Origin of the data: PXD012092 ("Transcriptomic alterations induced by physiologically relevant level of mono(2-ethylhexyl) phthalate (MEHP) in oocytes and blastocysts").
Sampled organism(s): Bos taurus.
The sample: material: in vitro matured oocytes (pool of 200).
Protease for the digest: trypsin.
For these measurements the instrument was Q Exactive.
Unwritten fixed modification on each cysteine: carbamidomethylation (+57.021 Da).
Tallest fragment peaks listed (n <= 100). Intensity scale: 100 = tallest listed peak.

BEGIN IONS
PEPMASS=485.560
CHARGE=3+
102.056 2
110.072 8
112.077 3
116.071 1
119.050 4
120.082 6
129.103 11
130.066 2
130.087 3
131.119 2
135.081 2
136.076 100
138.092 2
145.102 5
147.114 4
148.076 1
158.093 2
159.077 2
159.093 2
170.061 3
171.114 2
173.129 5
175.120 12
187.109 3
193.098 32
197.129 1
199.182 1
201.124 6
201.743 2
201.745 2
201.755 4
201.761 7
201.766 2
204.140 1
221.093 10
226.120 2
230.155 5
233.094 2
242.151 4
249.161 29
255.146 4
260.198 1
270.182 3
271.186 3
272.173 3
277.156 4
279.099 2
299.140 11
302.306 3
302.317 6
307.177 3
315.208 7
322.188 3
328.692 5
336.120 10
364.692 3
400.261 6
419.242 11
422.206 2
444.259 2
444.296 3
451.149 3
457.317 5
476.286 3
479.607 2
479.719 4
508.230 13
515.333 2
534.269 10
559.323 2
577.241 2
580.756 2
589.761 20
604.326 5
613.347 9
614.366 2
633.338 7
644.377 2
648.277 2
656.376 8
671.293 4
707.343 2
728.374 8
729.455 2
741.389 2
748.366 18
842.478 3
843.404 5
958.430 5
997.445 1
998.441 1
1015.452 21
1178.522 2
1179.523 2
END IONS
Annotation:
175.120: y1
322.188: y2
613.347: y4
307.177: y4 2+
728.374: y5
364.692: y5 2+
843.404: y6
422.206: y6 2+
958.430: y7
479.719: y7 2+
1015.452: y8
508.230: y8 2+
1178.522: y9
589.761: y9 2+
671.293: y10 2+
277.156: b2
158.093: y1-NH3
997.445: y8-H2O
580.756: y9-H2O 2+
249.161: a2
193.098: internal YG-CO
221.093: internal YG
336.120: internal YGD
451.149: internal YGDD
120.082: Imm-F
136.076: Imm-Y
998.441: y8-H2O iso1
1179.523: y9 iso1
Potential peptides:
1) LYYGDDDKYFR: 0.99
Modified residues: none
Matched intensity: 56%
Cleavages seen: 9 of 10
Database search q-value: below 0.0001
Protein's organism: Bos taurus
Neutral mass: 1453.658 Da
Stretches of unproven order: K8-Y9